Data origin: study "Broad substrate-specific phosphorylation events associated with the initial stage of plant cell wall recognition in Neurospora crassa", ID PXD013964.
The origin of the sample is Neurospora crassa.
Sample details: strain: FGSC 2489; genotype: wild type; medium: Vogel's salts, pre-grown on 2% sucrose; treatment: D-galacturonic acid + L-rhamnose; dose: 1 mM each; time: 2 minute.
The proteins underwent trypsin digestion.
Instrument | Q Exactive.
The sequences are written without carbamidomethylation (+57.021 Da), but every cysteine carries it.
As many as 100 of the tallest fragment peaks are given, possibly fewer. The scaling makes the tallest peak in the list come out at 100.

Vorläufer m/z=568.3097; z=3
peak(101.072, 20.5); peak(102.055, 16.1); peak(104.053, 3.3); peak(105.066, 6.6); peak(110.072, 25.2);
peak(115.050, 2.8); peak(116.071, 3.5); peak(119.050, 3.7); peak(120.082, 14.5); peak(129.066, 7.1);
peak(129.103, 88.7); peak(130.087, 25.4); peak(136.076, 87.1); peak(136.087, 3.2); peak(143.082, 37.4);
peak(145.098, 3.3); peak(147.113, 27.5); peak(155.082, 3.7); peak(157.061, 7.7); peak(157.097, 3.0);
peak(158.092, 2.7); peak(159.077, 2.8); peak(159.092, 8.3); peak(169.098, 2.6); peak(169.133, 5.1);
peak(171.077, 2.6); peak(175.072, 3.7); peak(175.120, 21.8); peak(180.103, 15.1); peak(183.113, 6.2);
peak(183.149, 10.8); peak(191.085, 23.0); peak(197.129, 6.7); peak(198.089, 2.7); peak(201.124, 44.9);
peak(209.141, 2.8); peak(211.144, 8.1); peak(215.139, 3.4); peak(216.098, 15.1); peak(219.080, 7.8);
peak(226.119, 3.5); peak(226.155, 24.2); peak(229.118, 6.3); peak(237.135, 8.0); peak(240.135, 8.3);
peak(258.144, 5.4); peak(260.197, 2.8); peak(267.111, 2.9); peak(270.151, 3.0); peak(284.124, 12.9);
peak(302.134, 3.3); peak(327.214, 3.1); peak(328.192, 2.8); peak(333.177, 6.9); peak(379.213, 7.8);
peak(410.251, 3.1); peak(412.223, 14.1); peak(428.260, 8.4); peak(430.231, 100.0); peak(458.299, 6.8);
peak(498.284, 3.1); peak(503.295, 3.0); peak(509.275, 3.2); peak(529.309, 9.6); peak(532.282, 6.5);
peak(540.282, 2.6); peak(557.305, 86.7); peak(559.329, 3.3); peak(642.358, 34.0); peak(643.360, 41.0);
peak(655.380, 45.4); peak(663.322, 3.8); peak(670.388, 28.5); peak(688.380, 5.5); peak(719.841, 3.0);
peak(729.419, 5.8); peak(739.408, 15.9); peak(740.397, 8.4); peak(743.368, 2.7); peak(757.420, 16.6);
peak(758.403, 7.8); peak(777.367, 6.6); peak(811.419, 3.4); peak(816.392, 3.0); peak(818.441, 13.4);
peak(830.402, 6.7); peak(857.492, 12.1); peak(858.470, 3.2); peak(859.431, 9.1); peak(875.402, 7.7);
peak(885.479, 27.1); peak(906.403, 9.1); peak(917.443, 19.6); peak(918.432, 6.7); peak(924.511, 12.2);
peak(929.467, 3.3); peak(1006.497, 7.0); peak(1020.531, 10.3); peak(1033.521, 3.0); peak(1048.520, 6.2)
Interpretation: RAVTELSQYPKPGEK, firm
Chemical formula: C75H123N21O24; Precursor error: +1.3 ppm; Matched intensity: 60%; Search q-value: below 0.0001; From protein: Presequence protease, mitochondrial (cym-1, Q7S7C0); Residues: 12-26; Organism: Neurospora crassa; Neutral mass: 1701.907 Da; Residues whose order the peaks leave open: R1-V3, P10-K11, G13-E14
Assignments: 101.07 imm. Q, 102.06 imm. E, 129.10 y1-H2O+, 130.09 y1-NH3+, 136.08 imm. Y, 147.11 y1+, 155.08 PG internal, 183.11 VT-H2O internal, 198.09 SQ-H2O internal, 201.12 VT internal, 216.10 SQ internal, 226.16 PK internal, 258.14 y2-H2O+, 270.15 b5-H2O++, 284.12 PGE internal, 327.21 b3+, 328.19 y6++, 333.18 y3+, 379.21 b7++, 410.25 b4-H2O+, 412.22 y4-H2O+, 428.26 b4+, 430.23 y4+, 509.28 PKPGE internal, 529.31 a5+, 540.28 b5-NH3+, 557.31 b5+, 655.38 y6+, 670.39 b6+, 739.41 b7-H2O+, 740.40 b7-NH3+, 757.42 b7+, 818.44 y7+, 885.48 b8+, 929.47 y8-NH3+